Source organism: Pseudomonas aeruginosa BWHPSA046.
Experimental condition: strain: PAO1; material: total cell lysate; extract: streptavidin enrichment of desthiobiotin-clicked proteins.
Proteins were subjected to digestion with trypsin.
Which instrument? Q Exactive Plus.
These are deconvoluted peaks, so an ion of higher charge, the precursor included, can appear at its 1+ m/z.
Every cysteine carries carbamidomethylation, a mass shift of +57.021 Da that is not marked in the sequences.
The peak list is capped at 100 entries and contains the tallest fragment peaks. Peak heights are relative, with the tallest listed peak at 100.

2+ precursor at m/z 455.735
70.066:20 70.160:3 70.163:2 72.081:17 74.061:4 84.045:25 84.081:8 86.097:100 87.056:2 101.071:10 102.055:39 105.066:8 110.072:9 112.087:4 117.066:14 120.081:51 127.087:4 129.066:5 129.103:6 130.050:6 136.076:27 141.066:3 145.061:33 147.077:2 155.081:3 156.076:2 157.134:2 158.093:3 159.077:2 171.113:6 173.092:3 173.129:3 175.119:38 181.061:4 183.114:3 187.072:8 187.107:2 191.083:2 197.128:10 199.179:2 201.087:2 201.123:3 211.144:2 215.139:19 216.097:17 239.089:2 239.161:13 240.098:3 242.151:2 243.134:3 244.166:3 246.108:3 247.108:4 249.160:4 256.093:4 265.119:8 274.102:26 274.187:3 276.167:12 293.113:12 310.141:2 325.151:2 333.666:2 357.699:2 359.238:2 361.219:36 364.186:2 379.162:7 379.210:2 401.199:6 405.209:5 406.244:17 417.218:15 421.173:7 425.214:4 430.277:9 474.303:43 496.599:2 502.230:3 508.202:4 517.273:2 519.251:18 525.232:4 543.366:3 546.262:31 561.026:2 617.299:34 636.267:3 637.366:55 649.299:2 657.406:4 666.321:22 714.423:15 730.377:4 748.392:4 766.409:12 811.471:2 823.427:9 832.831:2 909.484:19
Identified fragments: y1 +R 175.119, y2 +V 274.187, y3 +S 361.219, y4 +L 474.303, y5 +Y 637.366, y6 +E 766.409, y7 +G 823.427, b2 +SG 145.061, b3 +E 274.102, y1-17 158.093, y6-18 748.392, b3-18 256.093, a2 117.066, a3 246.108, int. GE-28 159.077, int. LS-28 173.129, int. LS-18 183.114, int. GE 187.072, int. SV 187.107, int. LS 201.123, int. EY-28 265.119, int. EY 293.113, int. YLS 364.186, immonium V 72.081, immonium E-18 84.045, immonium L/I 86.097, immonium E 102.055, immonium R-17 112.087, immonium Y 136.076
Candidates, best first:
1. SGEYLSVR, probability 99%
PTMs: none
Elemental formula: C39H63N11O14
Calculated monoisotopic mass: 909.4556 Da
Matched intensity: 51%
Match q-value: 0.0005
Stretches of unproven order: none